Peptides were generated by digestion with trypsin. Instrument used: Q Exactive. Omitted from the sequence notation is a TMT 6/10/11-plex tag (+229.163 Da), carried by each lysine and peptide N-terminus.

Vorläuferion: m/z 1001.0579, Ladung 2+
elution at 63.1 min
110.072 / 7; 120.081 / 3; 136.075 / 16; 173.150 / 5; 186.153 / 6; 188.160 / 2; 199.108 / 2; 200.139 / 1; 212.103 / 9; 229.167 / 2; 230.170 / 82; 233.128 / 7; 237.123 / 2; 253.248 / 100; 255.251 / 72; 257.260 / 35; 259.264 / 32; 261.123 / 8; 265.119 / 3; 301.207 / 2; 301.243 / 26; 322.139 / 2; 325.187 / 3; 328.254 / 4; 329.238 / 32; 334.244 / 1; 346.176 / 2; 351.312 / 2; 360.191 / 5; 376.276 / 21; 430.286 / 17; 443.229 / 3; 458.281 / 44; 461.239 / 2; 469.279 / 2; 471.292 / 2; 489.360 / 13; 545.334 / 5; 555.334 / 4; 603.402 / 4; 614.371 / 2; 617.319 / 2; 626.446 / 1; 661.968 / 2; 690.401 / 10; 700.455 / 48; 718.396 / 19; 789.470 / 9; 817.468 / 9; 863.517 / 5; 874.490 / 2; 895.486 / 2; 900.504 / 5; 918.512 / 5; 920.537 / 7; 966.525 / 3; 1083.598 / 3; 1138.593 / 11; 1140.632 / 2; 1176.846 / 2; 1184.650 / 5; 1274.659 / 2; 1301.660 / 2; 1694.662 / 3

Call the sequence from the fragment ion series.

In neutral form, the 2+ precursor at m/z 1001.0579 has a mass of 2000.101 Da.

y-ion series, C-terminus onward, starting at 19.018 (water plus a proton):
y1 376.276: +357.258 = K(+229.16)
y2 489.360: +113.084 = L/I
y3 603.402: +114.042 = N
y4 700.455: +97.053 = P
y5 863.517: +163.062 = Y
y6 920.537: +57.020 = G
y7 1083.598: +163.061 = Y
y8 1184.650: +101.052 = T
Remainder from the last y ion to MH+: 816.46 = an unresolved gap

Starting from a proton (1.007), the b series reads from the N-terminus:
b1 329.238: +328.231 = V with the terminal +229.16
b2 458.281: +129.043 = E
b3 555.334: +97.053 = P
b4 718.396: +163.062 = Y
b5 817.468: +99.072 = V
b6 918.512: +101.044 = T
b8 1138.593: +220.081 = tentatively G + Y, order unknown
b9 1301.660: +163.067 = Y

We match the spectrum to VEPYVTYGYPNLK, calculated mass 2000.102 Da. The steps do not tell L from I, so the letters chosen there are not shown by the ladders.

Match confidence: 99%
Labelled peaks: 136.075: Imm-Y, 230.170: tag ion, 301.243: a1, 322.139: int TYG, 325.187: int PNL, 329.238: b1, 360.191: int PYV, 376.276: y1, 430.286: a2, 458.281: b2, 461.239: int PYVT, 489.360: y2, 555.334: b3, 603.402: y3, 690.401: a4, 700.455: y4, 718.396: b4, 789.470: a5, 817.468: b5, 863.517: y5, 900.504: b6-H2O, 918.512: b6, 920.537: y6, 1083.598: y7, 1138.593: b8, 1184.650: y8, 1301.660: b9